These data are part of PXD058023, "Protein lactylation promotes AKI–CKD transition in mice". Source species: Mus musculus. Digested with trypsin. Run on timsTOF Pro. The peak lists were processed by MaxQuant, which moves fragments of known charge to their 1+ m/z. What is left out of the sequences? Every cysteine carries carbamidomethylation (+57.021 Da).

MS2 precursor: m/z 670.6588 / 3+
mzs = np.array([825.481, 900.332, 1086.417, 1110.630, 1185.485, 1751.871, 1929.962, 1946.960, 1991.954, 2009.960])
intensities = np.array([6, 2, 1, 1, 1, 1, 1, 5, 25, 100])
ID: EEEHM[+15.9949]IDWVEK[+86.0368]HVVK
How sure: 35%
Observed mass: 2008.955 Da
Assigned peaks: y6 at 825.481; b7 at 900.332; b8 at 1086.417; y8 at 1110.630; b9 at 1185.485; y13 at 1751.871; p at 2009.960